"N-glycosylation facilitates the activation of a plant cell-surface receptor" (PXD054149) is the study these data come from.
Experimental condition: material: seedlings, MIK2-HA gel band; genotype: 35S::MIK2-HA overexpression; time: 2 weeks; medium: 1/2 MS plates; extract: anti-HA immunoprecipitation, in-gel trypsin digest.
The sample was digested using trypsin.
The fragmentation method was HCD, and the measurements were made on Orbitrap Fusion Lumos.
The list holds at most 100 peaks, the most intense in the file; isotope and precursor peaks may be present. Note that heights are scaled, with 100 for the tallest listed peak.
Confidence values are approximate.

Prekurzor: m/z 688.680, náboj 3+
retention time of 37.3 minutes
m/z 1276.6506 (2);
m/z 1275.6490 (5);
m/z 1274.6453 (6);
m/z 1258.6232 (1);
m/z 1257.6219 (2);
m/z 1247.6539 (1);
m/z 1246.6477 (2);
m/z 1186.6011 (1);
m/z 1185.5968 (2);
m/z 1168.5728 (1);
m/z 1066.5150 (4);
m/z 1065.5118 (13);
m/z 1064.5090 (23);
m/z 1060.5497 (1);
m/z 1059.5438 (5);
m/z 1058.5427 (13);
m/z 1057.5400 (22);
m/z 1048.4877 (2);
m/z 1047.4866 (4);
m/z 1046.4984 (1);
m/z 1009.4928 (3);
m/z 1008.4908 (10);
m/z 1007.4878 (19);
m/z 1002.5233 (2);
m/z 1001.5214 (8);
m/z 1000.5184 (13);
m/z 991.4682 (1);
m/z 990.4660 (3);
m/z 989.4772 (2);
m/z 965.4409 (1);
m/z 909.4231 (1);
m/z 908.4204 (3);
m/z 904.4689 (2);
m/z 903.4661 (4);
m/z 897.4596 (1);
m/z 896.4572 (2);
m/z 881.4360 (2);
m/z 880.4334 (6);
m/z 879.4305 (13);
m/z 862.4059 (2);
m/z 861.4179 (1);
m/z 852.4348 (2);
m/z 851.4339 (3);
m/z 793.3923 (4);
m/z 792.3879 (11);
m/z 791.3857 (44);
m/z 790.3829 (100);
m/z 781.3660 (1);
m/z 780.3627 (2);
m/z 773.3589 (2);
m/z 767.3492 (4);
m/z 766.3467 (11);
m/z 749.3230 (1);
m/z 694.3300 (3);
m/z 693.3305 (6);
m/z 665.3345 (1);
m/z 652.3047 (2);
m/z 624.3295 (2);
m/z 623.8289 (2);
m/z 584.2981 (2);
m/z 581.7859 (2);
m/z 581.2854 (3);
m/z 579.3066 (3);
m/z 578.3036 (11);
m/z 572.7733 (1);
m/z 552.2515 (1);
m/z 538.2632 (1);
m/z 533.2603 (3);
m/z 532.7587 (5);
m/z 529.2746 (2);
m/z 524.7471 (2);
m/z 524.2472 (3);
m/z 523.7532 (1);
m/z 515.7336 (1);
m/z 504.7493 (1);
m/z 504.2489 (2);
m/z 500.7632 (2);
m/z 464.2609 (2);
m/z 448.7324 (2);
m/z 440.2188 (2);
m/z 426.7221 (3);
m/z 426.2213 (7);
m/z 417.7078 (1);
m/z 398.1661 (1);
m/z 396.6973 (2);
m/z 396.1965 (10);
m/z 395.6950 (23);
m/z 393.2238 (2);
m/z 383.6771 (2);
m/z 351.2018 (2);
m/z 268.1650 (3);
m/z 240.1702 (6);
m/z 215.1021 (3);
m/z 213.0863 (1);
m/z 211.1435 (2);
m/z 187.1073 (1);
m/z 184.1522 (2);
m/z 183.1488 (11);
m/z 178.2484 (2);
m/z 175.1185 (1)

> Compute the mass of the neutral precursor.
Multiplying (m/z − 1.00728) by 3 gives a neutral mass of 2063.018 Da.

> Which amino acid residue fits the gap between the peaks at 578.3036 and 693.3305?
The difference is 115.0269, which corresponds to aspartate (D), residue mass 115.0269.

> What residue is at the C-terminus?
Arginine [R].

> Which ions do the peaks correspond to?
y1 +R at 175.12, y3 +AF at 393.22, y4 +A at 464.26, y5 +N at 578.30, y6 +D at 693.33, y7 +P at 790.38, y7++ at 395.70, y8 +I at 903.47, y9 +P at 1000.52, y9++ at 500.76, y10 +G at 1057.54, y10++ at 529.27, y11 +Q at 1185.60, b2 +VD at 215.10, b5 +VSH at 538.26, b6 +N at 652.30, b7 +N at 766.35, b7++ at 383.68, b8 +L at 879.43, b8++ at 440.22, b9 +Q at 1007.49, b9++ at 504.25, b10 +G at 1064.51, b10++ at 532.76, b11++ +P at 581.29, b12 +I at 1274.65, y7-NH3 at 773.36, y11-NH3 at 1168.57, y11-H2O++ at 584.30, b7-NH3 at 749.32, b8-H2O at 861.42, b8-NH3 at 862.41, b9-H2O at 989.48, b9-NH3 at 990.47, b10-H2O at 1046.50, b10-NH3 at 1047.49, b10-H2O++ at 523.75, b10-NH3++ at 524.25, b11-NH3++ at 572.77, b12-NH3 at 1257.62, a2 at 187.11, a8 at 851.43, a12 at 1246.65, int. PI-CO at 183.15, int. PI at 211.14, int. PD at 213.09, int. GPI at 268.17, int. PDNA at 398.17, int. PI-CO isotope at 184.15, y7++ isotope at 396.20, y7++ 2nd isotope at 396.70, b9++ isotope at 504.75, b10-NH3++ isotope at 524.75, b10++ isotope at 533.26, y5 isotope at 579.31, b11++ isotope at 581.79, y6 isotope at 694.33, b7 isotope at 767.35, y7 isotope at 791.39, y7 2nd isotope at 792.39, y7 3rd isotope at 793.39, a8 isotope at 852.43, b8 isotope at 880.43, b8 2nd isotope at 881.44, y8 isotope at 904.47, b9-NH3 isotope at 991.47, y9 isotope at 1001.52, y9 2nd isotope at 1002.52, b9 isotope at 1008.49, b9 2nd isotope at 1009.49, b10-NH3 isotope at 1048.49, y10 isotope at 1058.54, y10 2nd isotope at 1059.54, y10 3rd isotope at 1060.55, b10 isotope at 1065.51, b10 2nd isotope at 1066.52, y11 isotope at 1186.60, a12 isotope at 1247.65, b12-NH3 isotope at 1258.62, b12 isotope at 1275.65, b12 2nd isotope at 1276.65

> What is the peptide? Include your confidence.
VDVSHNNLQGPIPDNAAFR - 99%

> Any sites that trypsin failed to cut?
There are none.

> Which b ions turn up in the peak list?
b2, b5, b6, b7, b8, b9, b10, b11 and b12.

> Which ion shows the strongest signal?
The identity of the m/z 790.3829 peak is y7: the last 7 residues (PDNAAFR), charge 1+.

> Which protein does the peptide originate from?
MDIS1-interacting receptor like kinase 2 (MIK2, Q8VZG8), residues 651 to 669; it is shared, with other genes numbering 4.